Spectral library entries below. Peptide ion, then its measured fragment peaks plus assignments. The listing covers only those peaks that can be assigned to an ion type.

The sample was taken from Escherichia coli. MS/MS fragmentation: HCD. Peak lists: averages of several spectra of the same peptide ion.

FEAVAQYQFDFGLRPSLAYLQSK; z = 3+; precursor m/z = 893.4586
200.103 15 int(AQ)
201.087 6 int(EA)
201.123 8 int(SL)
234.145 21 y2
249.123 43 a2
277.118 89 b2
300.155 6 int(EAV)
344.192 6 y3-H2O
345.177 17 y3-NH3
348.155 100 b3
362.203 10 y3
419.236 17 a4
447.224 13 b4
475.288 11 y4
638.358 6 y5
740.421 11 y13++
797.928 6 y14++
871.470 13 y15++
926.986 5 y16-NH3++
935.494 16 y16++
1006.556 12 y9
1017.029 35 y17++
1072.544 13 y18-NH3++
1081.058 16 y18++
1116.578 46 y19++
1166.113 10 y20++
1332.761 5 y12
1479.835 8 y13
1594.847 6 y14
P(correct): 0.99

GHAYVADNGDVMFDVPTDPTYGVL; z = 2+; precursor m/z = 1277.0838
181.098 11 int(PT-H2O)
199.109 8 int(PT)
221.092 6 int(YG)
266.125 14 b3
320.162 12 int(YGV)
394.143 8 int(MFD)
419.192 22 int(PTYG)
429.188 9 b4
477.202 6 int(DPTY)
512.236 16 int(PTDPT)
518.264 30 int(PTYGV)
528.258 16 b5
599.299 12 b6
649.360 48 y6
650.355 12 y6 M+1
714.321 16 b7
828.375 8 b8
829.366 6 b8 M+1
885.387 8 b9
944.466 6 y9-H2O
962.487 52 y9
1000.413 21 b10
1099.482 29 b11
1230.535 23 b12
1377.596 15 b13
1475.587 12 b14-NH3
1492.628 49 b14
1563.682 10 a15
1573.688 9 b15-H2O
1574.670 12 b15-NH3
1591.694 100 b15
1789.804 9 b17
1904.803 20 b18
P(correct): 0.99

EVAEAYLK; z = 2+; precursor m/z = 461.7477
72.081 47 Imm-V
84.045 20 Imm-E-H2O
84.081 21 Imm-K-NH3
86.097 38 Imm-L/I
102.055 39 a1
129.102 30 y1-H2O
130.086 21 y1-NH3
136.076 37 Imm-Y
143.118 7 int(VA-CO)
147.113 52 y1
171.113 5 int(VA)
201.123 100 a2
207.113 11 int(AY-CO)
211.108 21 b2-H2O
229.118 12 b2
235.107 14 int(AY)
242.186 6 y2-H2O
249.159 6 int(YL-CO)
260.197 44 y2
272.124 31 int(AEA)
277.155 3 int(YL)
282.145 14 b3-H2O
312.176 5 y5++
347.692 4 y6++
348.192 5 int(AYL)
364.150 10 int(EAY)
411.187 9 b4-H2O
423.260 23 y3
435.187 14 int(AEAY)
482.225 5 b5-H2O
494.297 65 y4
605.329 14 y5-H2O
623.339 34 y5
676.365 5 y6-H2O
694.377 73 y6
P(correct): 0.99

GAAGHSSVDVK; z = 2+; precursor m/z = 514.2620
101.071 22 a2
110.071 68 Imm-H
129.066 25 b2
129.102 68 y1-H2O
130.087 51 y1-NH3
147.113 100 y1
200.103 9 b3
228.171 6 y2-H2O
246.181 64 y2
266.125 9 int(AGH)
282.121 6 int(GHS)
353.158 6 int(AGHS)
361.209 6 y3
366.189 27 a5
389.167 12 int(SSVD)
394.184 17 b5
453.223 7 a6
481.216 12 b6
550.241 7 b7-H2O
568.247 7 b7
634.343 15 y6
764.329 7 b9-H2O
782.344 17 b9
P(correct): 0.99